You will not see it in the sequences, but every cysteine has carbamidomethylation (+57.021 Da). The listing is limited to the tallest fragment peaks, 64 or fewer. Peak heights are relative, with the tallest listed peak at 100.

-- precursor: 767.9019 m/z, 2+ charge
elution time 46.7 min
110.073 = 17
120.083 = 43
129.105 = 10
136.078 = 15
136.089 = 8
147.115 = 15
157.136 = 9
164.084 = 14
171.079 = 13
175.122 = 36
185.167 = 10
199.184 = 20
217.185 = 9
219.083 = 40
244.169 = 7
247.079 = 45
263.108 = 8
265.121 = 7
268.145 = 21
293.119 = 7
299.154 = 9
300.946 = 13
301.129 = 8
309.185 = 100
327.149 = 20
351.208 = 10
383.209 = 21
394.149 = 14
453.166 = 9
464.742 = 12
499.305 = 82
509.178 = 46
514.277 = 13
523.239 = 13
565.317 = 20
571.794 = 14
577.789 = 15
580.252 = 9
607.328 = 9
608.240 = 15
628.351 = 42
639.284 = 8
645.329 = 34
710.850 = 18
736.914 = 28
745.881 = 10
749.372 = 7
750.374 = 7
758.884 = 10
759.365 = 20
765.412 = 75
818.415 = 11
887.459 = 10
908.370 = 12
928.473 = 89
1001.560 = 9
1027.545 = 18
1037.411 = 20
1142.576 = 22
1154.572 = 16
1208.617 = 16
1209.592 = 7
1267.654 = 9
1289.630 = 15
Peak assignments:
* 175.122 = y(1)
* 928.473 = y(8)
* 464.742 = y(8)++
* 1154.572 = y(10)
* 577.789 = y(10)++
* 1267.654 = y(11)
* 268.145 = b(2)
* 607.328 = b(5)
* 136.078 = Y immonium
Possible sequences:
1) [-17.0265]-QRIPEGYIMTSTR, 90%
Modifications: cyclisation to pyroglutamate on the N-terminus
Molecular formula: C66H107N19O21S
Theoretical neutral mass: 1533.7610 Da
Error: +18.4 ppm
Explained intensity: 17%
Stretches of unproven order: Q1-R2, P4-E5, G6-T12
Further peaks fit a co-eluting peptide: DMFDVYHEPINR, 2+, precursor 768.36. Ions: b(2) 247.079, b(3) 394.149, y(4) 499.305, b(4) 509.178, y(5) 628.351, y(6) 765.412, b(7) 908.370, y(8) 1027.545, y(9) 1142.576

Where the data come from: Experimental condition: material: bacterial cells; medium: meat simulation medium; time: exponential growth phase. Digestion enzyme: trypsin. Instrument = Q Exactive HF-X; fragmentation = HCD.